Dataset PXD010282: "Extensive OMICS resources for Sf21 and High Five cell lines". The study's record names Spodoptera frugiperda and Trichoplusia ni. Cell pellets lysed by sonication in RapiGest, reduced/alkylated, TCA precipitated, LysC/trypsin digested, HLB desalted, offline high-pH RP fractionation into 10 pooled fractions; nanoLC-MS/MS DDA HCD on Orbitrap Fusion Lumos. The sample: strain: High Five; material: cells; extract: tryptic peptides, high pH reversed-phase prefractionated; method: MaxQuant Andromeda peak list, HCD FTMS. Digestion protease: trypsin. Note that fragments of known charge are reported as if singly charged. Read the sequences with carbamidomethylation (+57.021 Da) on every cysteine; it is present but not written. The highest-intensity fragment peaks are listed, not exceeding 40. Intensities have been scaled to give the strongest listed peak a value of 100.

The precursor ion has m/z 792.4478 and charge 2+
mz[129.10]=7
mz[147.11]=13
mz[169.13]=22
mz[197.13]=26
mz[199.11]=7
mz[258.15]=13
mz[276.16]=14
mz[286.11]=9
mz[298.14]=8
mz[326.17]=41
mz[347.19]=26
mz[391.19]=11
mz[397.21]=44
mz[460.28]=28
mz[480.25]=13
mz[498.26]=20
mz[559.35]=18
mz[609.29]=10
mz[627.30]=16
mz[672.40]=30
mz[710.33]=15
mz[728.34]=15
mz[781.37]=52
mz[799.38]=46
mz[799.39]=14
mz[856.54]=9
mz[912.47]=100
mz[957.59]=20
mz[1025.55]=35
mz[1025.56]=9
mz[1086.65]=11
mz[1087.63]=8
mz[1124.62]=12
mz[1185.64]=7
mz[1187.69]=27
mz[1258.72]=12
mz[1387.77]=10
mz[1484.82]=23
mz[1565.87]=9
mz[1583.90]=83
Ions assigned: y1+ +K 147.11; y2+ +E 276.16; y8+ 957.59; y9+ +E 1086.65; b3+ +EAP 298.14; b5+ +TV 498.26; b6+ +E 627.30; y1-H2O+ 129.10; y2-H2O+ 258.15; b5-H2O+ 480.25; b6-H2O+ 609.29; p+ 1583.90
Match: EAPTVEKVEIVIEK - 90%
Modifications: none
Precursor error: -0.5 ppm
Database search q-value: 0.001
Order not shown by the fragments: E1-P3, T4-V5, K7-I12